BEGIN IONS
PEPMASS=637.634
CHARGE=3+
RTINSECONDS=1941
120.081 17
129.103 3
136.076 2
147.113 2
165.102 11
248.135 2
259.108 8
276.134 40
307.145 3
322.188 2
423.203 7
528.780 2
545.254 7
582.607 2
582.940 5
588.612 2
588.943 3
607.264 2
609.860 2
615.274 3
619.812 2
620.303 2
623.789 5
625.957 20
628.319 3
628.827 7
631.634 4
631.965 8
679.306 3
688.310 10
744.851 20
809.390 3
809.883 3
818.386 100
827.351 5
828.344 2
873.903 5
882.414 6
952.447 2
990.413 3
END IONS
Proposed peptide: FQFLEQKYGYYHC(cam)K
Reliability: 99%
Theoretical neutral mass: 1909.8821 Da
Matched intensity: 76%
Bonds covered: 10 of 13
Measured neutral mass: 1909.880 Da
Order taken from the database: Q6-K7, G9-Y10, Y11-H12
Peak labels: y1+ (147.113), y2+ (307.145), y4+ (607.264), y6+ (827.351), y7+ (990.413), y9++ (623.789), y10++ (688.310), y11++ (744.851), y12++ (818.386), y13++ (882.414), y13+++ (588.612), b2+ (276.134), b3+ (423.203), y1-H2O+ (129.103), y9-NH3++ (615.274), y10-H2O++ (679.306), b2-NH3+ (259.108), precursor-H2O+++ (631.634), precursor-NH3+++ (631.965), imm(F) (120.081), imm(Y) (136.076), y13+++ isotope (588.943)

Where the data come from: Conditions of this sample: run type: standard. Fragmentation by HCD. The sample consists of synthetic peptides.